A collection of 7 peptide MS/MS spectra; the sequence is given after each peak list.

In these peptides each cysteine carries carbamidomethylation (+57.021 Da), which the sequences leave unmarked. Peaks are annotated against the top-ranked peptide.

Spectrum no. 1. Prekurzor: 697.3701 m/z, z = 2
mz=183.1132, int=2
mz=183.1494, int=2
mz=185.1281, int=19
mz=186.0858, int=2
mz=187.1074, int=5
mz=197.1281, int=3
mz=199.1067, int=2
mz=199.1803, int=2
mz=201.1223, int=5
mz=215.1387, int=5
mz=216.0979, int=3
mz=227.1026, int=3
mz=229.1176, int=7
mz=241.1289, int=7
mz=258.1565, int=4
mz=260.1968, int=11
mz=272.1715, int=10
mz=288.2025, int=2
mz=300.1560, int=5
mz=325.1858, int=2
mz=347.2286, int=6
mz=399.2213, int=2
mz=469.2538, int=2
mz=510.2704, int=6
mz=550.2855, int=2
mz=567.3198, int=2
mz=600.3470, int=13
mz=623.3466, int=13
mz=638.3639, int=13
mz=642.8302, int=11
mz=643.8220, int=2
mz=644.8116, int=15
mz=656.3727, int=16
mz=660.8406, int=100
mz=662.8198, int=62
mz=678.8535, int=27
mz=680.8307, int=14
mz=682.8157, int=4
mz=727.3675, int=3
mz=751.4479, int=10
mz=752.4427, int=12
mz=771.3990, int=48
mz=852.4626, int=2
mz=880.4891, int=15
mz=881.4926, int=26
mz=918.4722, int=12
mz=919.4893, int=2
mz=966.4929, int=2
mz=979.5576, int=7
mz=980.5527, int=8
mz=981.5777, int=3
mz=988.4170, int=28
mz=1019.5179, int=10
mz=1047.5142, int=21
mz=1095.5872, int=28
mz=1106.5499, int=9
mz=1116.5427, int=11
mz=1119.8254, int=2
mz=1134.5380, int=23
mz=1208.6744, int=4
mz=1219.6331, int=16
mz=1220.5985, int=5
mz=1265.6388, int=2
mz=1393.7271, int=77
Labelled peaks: 260.1968 -> y2; 347.2286 -> y3; 623.3466 -> y5; 258.1565 -> b2; 656.3727 -> b6; 771.3990 -> b7; 918.4722 -> b8; 1047.5142 -> b9; 1134.5380 -> b10; 241.1289 -> b2-NH3; 638.3639 -> b6-H2O; 1116.5427 -> b10-H2O; 1019.5179 -> a9; 1106.5499 -> a10; 1393.7271 -> p; 399.2213 -> internal LGLD
ID: TRLGLDDFESLK
Probability correct: 99%
Backbone bonds with an ion: 6 of 11; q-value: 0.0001

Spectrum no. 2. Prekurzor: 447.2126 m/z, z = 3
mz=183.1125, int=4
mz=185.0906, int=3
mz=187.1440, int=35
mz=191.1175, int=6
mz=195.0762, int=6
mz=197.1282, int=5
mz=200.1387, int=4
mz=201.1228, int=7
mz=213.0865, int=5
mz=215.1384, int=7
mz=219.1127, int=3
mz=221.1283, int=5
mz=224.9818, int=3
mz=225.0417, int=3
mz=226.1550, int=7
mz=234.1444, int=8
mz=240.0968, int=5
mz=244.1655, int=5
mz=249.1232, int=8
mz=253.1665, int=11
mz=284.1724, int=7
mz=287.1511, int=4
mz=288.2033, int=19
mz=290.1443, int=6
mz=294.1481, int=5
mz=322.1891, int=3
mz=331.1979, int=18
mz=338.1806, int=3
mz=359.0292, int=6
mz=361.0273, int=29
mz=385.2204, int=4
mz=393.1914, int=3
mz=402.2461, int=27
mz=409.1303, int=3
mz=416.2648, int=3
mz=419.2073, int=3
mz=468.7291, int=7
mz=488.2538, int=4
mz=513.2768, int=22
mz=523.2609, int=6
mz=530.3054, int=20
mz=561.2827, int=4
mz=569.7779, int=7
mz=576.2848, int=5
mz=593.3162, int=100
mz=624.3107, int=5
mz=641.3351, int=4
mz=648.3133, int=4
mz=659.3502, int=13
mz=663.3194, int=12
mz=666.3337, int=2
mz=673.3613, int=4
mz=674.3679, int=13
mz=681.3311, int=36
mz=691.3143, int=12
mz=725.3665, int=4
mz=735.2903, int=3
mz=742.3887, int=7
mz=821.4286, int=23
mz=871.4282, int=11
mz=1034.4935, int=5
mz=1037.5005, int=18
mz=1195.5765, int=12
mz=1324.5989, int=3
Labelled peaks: 290.1443 -> y2; 593.3162 -> y4; 821.4286 -> y6; 468.7291 -> y7²⁺; 1037.5005 -> y8; 569.7779 -> y9²⁺; 1195.5765 -> y10; 576.2848 -> y4-NH3; 691.3143 -> y5-NH3
ID: GSGTTDLDFRDR
Probability correct: 99%
Backbone bonds with an ion: 7 of 11; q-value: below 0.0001

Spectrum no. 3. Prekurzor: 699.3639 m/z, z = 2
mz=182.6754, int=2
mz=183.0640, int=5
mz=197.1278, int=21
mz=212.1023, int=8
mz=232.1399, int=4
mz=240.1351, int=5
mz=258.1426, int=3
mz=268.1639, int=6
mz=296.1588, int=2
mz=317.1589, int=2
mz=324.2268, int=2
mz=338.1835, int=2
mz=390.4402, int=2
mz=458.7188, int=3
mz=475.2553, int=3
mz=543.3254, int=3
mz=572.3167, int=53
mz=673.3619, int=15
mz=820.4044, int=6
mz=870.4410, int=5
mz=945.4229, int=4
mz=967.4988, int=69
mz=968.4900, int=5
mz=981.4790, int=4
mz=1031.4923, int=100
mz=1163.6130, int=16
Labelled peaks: 232.1399 -> y2; 475.2553 -> y5; 572.3167 -> y6; 673.3619 -> y7; 820.4044 -> y8; 1031.4923 -> y10; 268.1639 -> b3; 870.4410 -> y9-CH4SO; 458.7188 -> y9-H2O²⁺; 967.4988 -> y10-CH4SO; 1163.6130 -> y12-CH4SO; 197.1278 -> internal VP; 212.1023 -> internal PN
ID: AVPVPNM(+15.99)TPSGVGR
Probability correct: 99%
Backbone bonds with an ion: 7 of 13; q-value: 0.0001

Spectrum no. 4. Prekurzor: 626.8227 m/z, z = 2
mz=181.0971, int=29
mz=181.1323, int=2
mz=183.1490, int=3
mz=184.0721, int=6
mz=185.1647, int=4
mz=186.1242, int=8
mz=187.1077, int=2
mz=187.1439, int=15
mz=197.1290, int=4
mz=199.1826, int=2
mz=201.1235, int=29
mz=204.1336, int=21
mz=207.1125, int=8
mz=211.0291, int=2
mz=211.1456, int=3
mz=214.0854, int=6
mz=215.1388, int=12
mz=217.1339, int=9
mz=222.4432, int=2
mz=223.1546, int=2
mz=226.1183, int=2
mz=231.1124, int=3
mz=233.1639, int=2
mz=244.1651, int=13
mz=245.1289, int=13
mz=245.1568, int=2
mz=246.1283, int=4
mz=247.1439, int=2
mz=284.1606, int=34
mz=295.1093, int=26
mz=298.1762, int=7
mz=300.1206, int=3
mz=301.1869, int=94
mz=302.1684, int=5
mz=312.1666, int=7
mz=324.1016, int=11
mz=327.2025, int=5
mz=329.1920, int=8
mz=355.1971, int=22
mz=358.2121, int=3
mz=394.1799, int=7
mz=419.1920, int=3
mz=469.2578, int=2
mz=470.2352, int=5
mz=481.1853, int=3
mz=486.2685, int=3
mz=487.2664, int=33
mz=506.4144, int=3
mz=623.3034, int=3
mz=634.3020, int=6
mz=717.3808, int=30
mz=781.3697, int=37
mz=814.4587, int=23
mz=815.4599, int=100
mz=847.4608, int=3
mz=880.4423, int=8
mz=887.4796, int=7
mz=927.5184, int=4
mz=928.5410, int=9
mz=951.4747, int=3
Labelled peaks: 204.1336 -> y2; 301.1869 -> y3; 487.2664 -> y4; 634.3020 -> y5; 781.3697 -> y6; 880.4423 -> y7; 951.4747 -> y8; 201.1235 -> b2; 302.1684 -> b3; 186.1242 -> y2-H2O; 187.1077 -> y2-NH3; 469.2578 -> y4-H2O; 470.2352 -> y4-NH3; 887.4796 -> y8-CH4SO; 284.1606 -> b3-H2O; 355.1971 -> b4-H2O; 187.1439 -> internal LT-CO; 197.1290 -> internal LT-H2O; 215.1388 -> internal LT; 247.1439 -> internal VF; 295.1093 -> internal FM(+15.99); 394.1799 -> internal VFM(+15.99)
ID: SLTAVFM(+15.99)WPGK
Probability correct: 99%
Backbone bonds with an ion: 8 of 10; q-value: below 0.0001

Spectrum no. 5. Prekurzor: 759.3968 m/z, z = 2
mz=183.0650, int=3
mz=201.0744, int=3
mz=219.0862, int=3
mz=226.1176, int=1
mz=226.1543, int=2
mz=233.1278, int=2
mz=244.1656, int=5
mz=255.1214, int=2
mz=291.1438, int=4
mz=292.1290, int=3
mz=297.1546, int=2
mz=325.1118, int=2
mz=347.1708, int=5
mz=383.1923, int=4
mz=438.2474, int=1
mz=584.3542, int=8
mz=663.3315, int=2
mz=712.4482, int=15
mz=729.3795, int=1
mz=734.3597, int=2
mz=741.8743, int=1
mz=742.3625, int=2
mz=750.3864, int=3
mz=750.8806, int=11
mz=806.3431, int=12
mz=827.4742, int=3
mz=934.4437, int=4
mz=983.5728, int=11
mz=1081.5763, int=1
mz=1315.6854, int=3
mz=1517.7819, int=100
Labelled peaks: 584.3542 -> y5; 712.4482 -> y6; 827.4742 -> y7; 983.5728 -> y8; 292.1290 -> b3; 806.3431 -> b7; 934.4437 -> b8; 1081.5763 -> y9-NH3; 663.3315 -> b12-H2O²⁺; 750.3864 -> p-H2O²⁺; 750.8806 -> p-NH3²⁺; 1517.7819 -> p; 297.1546 -> internal PAQ
ID: GAYQDRDKPAQIR
Probability correct: 90%
Backbone bonds with an ion: 5 of 12; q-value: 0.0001

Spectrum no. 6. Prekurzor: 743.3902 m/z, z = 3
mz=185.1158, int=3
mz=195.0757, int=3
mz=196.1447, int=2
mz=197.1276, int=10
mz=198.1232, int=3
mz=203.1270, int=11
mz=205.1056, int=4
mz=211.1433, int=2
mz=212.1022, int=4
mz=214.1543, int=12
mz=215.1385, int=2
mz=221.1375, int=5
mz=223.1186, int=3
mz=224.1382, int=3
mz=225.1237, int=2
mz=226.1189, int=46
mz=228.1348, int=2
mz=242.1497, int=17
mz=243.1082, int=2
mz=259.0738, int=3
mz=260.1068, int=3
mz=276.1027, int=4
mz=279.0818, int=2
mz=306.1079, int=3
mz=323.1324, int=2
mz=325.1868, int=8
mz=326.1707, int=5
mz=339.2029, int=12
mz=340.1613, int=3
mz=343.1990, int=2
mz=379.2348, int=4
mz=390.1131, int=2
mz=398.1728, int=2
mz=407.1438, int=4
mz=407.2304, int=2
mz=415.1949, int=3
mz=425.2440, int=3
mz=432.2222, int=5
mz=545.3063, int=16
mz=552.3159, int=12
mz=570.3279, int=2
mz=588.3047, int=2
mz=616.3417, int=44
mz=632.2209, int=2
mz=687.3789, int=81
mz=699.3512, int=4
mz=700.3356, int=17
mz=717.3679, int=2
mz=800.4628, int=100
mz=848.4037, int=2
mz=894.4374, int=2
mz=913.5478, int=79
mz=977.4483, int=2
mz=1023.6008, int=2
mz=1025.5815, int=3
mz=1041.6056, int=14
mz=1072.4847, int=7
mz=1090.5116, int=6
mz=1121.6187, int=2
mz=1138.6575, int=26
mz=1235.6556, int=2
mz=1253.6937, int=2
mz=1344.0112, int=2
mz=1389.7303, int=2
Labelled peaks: 432.2222 -> y3; 545.3063 -> y4; 616.3417 -> y5; 687.3789 -> y6; 800.4628 -> y7; 913.5478 -> y8; 1041.6056 -> y9; 1138.6575 -> y10; 242.1497 -> b2; 343.1990 -> b3; 570.3279 -> b5; 717.3679 -> b6; 848.4037 -> b7; 1090.5116 -> b9; 415.1949 -> y3-NH3; 1023.6008 -> y9-H2O; 1121.6187 -> y10-NH3; 224.1382 -> b2-H2O; 225.1237 -> b2-NH3; 325.1868 -> b3-H2O; 326.1707 -> b3-NH3; 425.2440 -> b4-NH3; 552.3159 -> b5-H2O; 699.3512 -> b6-H2O; 700.3356 -> b6-NH3; 1072.4847 -> b9-H2O; 214.1543 -> a2; 197.1276 -> internal LT-H2O; 198.1232 -> internal PQ-CO; 212.1022 -> internal NP; 215.1385 -> internal LT; 226.1189 -> internal PQ; 228.1348 -> internal VQ; 243.1082 -> internal QN; 260.1068 -> internal MQ; 276.1027 -> internal QM(+15.99); 279.0818 -> internal M(+15.99)M; 339.2029 -> internal PQI; 340.1613 -> internal QNP; 407.1438 -> internal QM(+15.99)M
ID: QLTVQM(+15.99)MQNPQILAALQER
Probability correct: 99%
Backbone bonds with an ion: 13 of 18; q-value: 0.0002

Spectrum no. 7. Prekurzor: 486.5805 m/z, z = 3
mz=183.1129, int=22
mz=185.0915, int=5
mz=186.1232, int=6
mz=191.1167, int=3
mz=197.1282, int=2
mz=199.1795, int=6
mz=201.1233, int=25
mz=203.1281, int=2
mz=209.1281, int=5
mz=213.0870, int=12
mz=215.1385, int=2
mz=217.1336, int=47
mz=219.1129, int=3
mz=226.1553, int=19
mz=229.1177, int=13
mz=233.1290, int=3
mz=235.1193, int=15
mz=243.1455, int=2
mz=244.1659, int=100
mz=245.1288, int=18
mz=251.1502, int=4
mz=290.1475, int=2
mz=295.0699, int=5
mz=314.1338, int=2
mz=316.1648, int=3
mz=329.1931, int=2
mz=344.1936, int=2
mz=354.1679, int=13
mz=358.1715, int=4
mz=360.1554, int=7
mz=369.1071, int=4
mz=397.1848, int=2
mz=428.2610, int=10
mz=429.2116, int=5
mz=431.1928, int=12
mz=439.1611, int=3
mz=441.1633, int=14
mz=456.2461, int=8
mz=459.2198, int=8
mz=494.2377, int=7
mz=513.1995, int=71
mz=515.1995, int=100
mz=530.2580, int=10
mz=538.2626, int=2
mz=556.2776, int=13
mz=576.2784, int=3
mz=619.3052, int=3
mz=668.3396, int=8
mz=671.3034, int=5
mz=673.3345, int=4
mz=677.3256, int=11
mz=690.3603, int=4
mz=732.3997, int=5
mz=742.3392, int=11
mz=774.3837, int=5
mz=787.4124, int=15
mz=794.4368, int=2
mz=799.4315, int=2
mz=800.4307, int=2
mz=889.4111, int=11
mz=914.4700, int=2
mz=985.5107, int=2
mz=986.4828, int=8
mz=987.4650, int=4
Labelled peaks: 244.1659 -> y2; 456.2461 -> y4; 799.4315 -> y8; 914.4700 -> y9; 985.5107 -> y10; 229.1177 -> b2; 226.1553 -> y2-H2O; 201.1233 -> a2; 243.1455 -> internal GGK; 314.1338 -> internal TPD; 316.1648 -> internal PFA; 344.1936 -> internal GGKT; 358.1715 -> internal DGGK; 360.1554 -> internal DPF; 431.1928 -> internal DPFA; 800.4307 -> y8 iso1
ID: LDPFADGGKTPDPK
Probability correct: 90%
Backbone bonds with an ion: 6 of 13; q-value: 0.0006

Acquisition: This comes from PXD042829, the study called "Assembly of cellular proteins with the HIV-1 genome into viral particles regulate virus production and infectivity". The sample under study is from Homo sapiens. The protein sample was treated with trypsin for digestion. What were the spectra measured on? Q Exactive. Note that fragments of known charge are reported as if singly charged.